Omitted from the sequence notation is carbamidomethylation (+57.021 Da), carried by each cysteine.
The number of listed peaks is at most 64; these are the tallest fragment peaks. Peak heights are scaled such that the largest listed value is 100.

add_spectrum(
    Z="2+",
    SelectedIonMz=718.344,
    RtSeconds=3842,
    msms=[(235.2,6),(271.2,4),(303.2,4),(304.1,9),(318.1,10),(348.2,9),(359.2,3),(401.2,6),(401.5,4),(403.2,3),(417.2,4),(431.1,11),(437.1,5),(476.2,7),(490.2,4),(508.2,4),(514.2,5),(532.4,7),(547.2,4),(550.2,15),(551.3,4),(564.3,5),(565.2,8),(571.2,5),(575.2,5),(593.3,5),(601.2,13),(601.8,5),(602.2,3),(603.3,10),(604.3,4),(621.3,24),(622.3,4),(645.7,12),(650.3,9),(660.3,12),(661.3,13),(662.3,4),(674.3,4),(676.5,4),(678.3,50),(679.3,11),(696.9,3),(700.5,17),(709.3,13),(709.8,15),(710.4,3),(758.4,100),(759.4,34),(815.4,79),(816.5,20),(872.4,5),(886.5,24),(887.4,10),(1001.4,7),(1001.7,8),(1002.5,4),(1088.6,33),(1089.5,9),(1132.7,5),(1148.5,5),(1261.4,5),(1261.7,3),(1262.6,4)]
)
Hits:
- YAISDAGPPPYER: high, 99%
Formula: C65H94N16O21
Monoisotopic mass: 1434.6779 Da
Bond coverage: 9 of 12
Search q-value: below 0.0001
Protein: EF-hand domain-containing protein (AB1Y20_008507, A0AB34ITA6)
Position in protein: 399-411
Organism: Prymnesium parvum
Measured neutral mass: 1434.673 Da
Order not shown by the fragments: Y1-A2, P10-Y11, E12-R13
Annotation: b2 235.2, y2 304.1, b3 348.2, b4-H2O 417.2, b5-H2O 532.4, y4-NH3 547.2, b5 550.2, b5 M+1 551.3, y4 564.3, a6 593.3, y11²⁺ 601.2, b6-H2O 603.3, b6-H2O M+1 604.3, b6 621.3, b6 M+1 622.3, a7 650.3, b7-H2O 660.3, y5 661.3, y5 M+1 662.3, b7 678.3, b7 M+1 679.3, prec-H2O²⁺ 709.3, y6 758.4, y6 M+1 759.4, y7 815.4, y7 M+1 816.5, b9 872.4, y8 886.5, y8 M+1 887.4, y9 1001.4, y10 1088.6, y10 M+1 1089.5, b11 1132.7

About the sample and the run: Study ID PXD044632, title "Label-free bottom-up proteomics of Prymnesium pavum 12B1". In terms of species, the sample is from Prymnesium parvum. The sample: strain: 12B1; material: lyophilized cell pellet; extract: tryptic peptides (urea/SDS lysate). Digest: trypsin. Mass spectrometer Orbitrap Fusion, fragmentation CID. Low-resolution MS/MS; allow 0.5 m/z on fragment masses.